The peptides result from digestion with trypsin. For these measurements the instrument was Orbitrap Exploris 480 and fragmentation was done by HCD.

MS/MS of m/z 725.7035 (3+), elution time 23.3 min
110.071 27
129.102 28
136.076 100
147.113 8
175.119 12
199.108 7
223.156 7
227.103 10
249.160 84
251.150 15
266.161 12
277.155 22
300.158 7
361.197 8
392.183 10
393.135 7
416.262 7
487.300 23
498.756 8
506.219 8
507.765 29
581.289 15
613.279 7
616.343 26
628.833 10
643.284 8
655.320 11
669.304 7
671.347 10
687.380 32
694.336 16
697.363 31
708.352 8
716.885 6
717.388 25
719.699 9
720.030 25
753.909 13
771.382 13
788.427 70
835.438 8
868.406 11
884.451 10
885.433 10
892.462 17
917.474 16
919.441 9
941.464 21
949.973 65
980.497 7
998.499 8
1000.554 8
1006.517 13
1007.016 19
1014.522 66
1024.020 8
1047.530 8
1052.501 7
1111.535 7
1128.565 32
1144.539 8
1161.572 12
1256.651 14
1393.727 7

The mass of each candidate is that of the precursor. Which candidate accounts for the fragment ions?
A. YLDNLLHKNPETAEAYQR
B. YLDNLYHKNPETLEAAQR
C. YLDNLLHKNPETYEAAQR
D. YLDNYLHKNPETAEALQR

D. Totals of matched b and y ions: 8 for A, 23 for B, 8 for C and 26 for D.

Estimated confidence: confident
Peaks accounted for:
mz,ion
110.071,imm H
136.076,imm Y
175.119,y1+
199.108,internal PE-CO
223.156,internal LH-CO
227.103,internal PE
249.160,a2+
251.150,internal LH
266.161,internal HK
277.155,b2+
300.158,y5-NH3++
392.183,b3+
416.262,y3+
487.300,y4+
498.756,y9-H2O++
507.765,y9++
581.289,b9++
616.343,y5+
628.833,y11++
671.347,y17+++
687.380,y6+
694.336,b11++
697.363,y12++
719.699,precursor-H2O+++
720.030,precursor-NH3+++
753.909,y13++
771.382,b13-H2O++
788.427,y7+
835.438,y14++
892.462,y15++
917.474,y8+
919.441,b7+
941.464,y16-NH3++
949.973,y16++
1006.517,y17++
1007.016,y17++ 13C
1014.522,y9+
1047.530,b8+
1111.535,y10-NH3+
1128.565,y10+
1144.539,b9-NH3+
1161.572,b9+
1256.651,y11+
1393.727,y12+